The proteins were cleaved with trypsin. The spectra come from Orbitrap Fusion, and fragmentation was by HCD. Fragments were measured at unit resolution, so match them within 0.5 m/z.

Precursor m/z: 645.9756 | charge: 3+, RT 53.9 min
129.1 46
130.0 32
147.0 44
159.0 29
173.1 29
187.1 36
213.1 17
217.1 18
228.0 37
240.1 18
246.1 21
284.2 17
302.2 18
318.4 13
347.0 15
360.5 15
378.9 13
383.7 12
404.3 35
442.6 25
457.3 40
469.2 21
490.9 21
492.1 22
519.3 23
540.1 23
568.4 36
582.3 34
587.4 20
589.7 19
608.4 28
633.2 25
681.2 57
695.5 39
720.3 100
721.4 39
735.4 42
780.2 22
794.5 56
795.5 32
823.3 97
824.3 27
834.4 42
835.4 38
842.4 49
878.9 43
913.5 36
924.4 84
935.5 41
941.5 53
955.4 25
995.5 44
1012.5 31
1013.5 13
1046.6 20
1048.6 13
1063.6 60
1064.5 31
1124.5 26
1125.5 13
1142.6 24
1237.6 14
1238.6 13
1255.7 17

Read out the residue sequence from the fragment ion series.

In neutral form, the 3+ precursor at m/z 645.9756 has a mass of 1934.905 Da.

The y series is read from the C-terminus and starts from water plus a proton (19.018):
y1 147.0: +128.0 = K/Q
y2 246.1: +99.1 = V
y4 404.3: +158.2 = a gap, perhaps A + S, or G + T
y5 519.3: +115.0 = D
y6 633.2: +113.9 = N
y7 720.3: +87.1 = S
y8 823.3: +103.0 = C
y9 924.4: +101.1 = T
y10 995.5: +71.1 = A
y11 1142.6: +147.1 = F
y12 1255.7: +113.1 = L/I
Last y -> MH+ (whole peptide): 680.2 = an open gap

From a start of one proton (1.007), the b ions read from the N-terminal end:
b? 187.1: +186.1 = a gap, perhaps W, or A + D, or E + G, or S + V
b? 302.2: +115.1 = D
b? 681.2: +379.0 = an open gap
b? 794.5: +113.3 = L/I
b? 941.5: +147.0 = F
b? 1012.5: +71.0 = A

That gives <gap 186.1>D<gap 379.0>LFATCSND<gap 158.2>V(K/Q); these steps do not settle the rest. Mass does not tell L from I, so L stands for either.

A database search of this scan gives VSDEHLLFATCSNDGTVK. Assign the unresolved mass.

186.1 Da is VS, whose residues add up to 186.100.
379.0 Da is EHL, whose residues add up to 379.186.
158.2 Da is GT, whose residues add up to 158.069.
Whole peptide: calculated 1934.904 Da, measured 1934.905.

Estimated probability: 99%
Peak labels:
| m/z | ion |
|---|---|
| 147.0 | y(1) |
| 246.1 | y(2) |
| 404.3 | y(4) |
| 519.3 | y(5) |
| 633.2 | y(6) |
| 720.3 | y(7) |
| 823.3 | y(8) |
| 924.4 | y(9) |
| 995.5 | y(10) |
| 1142.6 | y(11) |
| 1255.7 | y(12) |
| 187.1 | b(2) |
| 302.2 | b(3) |
| 681.2 | b(6) |
| 794.5 | b(7) |
| 941.5 | b(8) |
| 1012.5 | b(9) |
| 129.1 | y(1)-H2O |
| 1124.5 | y(11)-H2O |
| 1237.6 | y(12)-H2O |
| 284.2 | b(3)-H2O |
| 159.0 | a(2) |
| 721.4 | y(7) iso1 |
| 824.3 | y(8) iso1 |
| 1013.5 | b(9) iso1 |
| 1125.5 | y(11)-H2O iso1 |
| 1238.6 | y(12)-H2O iso1 |